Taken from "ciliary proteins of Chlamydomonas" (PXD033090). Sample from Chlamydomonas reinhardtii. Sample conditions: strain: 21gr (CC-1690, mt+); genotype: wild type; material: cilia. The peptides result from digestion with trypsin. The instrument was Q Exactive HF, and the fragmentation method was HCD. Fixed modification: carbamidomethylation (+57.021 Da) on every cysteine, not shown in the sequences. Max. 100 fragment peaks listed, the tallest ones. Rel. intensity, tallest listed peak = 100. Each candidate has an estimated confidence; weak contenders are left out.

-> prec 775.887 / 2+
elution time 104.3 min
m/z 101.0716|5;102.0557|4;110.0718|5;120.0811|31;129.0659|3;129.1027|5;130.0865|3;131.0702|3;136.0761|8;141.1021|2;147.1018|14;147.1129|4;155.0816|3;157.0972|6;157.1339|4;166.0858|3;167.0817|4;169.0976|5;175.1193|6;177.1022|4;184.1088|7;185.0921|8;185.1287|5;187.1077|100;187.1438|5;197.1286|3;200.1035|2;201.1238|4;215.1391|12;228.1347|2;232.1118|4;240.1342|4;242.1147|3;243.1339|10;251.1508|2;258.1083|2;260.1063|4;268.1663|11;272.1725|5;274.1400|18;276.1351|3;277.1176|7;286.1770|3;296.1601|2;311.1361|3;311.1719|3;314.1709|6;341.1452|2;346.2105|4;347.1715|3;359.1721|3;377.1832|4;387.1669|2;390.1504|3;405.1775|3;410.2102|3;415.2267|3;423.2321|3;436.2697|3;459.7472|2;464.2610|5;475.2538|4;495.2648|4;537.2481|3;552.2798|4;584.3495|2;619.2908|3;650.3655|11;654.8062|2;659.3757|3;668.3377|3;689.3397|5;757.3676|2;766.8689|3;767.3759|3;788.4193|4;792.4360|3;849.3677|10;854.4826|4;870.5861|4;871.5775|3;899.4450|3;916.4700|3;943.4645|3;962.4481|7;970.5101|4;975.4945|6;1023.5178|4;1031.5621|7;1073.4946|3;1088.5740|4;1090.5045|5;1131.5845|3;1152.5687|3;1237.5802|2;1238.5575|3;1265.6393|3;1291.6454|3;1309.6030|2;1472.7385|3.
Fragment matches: 147.11: y1 +K | 346.21: y3 +AQ | 475.25: y4 +E | 659.38: y6 +AL | 788.42: y7 +E | 916.47: y8 +Q | 1291.65: y11 +FEV | 260.11: b2 +QM | 129.10: y1-H2O | 130.09: y1-NH3 | 899.45: y8-NH3 | 390.15: b3-NH3 | 101.07: a1 | 232.11: a2 | 766.87: precursor-H2O 2+ | 767.38: precursor-NH3 2+ | 102.06: imm. E | 120.08: imm. F
Match: QMFEVQEALEAQK
Probability correct: 0.90
Modifications: none; Theoretical neutral mass: 1549.7446 Da; Intensity explained: 17%; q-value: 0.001; Species: Chlamydomonas reinhardtii; Measured neutral mass: 1549.759 Da